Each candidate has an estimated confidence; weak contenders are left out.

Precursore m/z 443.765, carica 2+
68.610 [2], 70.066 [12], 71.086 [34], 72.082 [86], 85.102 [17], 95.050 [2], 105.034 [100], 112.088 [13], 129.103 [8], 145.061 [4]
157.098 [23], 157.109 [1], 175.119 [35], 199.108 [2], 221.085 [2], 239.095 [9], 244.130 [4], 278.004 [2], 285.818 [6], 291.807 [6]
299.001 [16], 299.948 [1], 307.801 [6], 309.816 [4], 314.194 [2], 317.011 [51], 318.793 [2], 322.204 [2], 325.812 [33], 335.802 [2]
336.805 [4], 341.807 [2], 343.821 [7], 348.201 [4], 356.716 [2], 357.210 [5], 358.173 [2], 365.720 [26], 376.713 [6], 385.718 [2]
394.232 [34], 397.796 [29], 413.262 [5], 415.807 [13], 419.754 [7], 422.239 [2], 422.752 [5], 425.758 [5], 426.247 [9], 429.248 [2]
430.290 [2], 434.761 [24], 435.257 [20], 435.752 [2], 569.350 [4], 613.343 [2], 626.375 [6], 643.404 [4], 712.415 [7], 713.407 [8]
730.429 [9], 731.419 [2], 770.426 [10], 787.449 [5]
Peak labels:
ion	m/z
y1 +R	175.119
y3 +VR	430.290
y6 +GGV	643.404
y6++	322.204
y7 +S	730.429
y7++	365.720
y8 +G	787.449
y8++	394.232
b2 +VG	157.098
b3 +S	244.130
b5 +GG	358.173
b8 +VVR	712.415
b8++	356.716
y1-H2O	157.109
y2-NH3	314.194
y3-NH3	413.262
y5-NH3	569.350
y6-NH3	626.375
y7-NH3	713.407
y7-NH3++	357.210
y8-NH3	770.426
y8-NH3++	385.718
b8-NH3++	348.201
a2	129.103
precursor-H2O++	434.761
precursor-NH3++	435.257
int(GS)	145.061
imm(V)	72.082
imm(R-NH3)	112.088
Proposed sequence: VGSGGVVRR (99%)
Intensity explained: 47%; Bonds covered: 6 of 8; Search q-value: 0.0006; Residues whose order the peaks leave open: V7-R8

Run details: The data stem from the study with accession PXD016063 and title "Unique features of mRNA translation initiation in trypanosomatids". Organisms in this study: Leishmania tarentolae and Trypanosoma cruzi strain CL Brener. Proteolytic enzyme: trypsin. Source instrument: Q Exactive.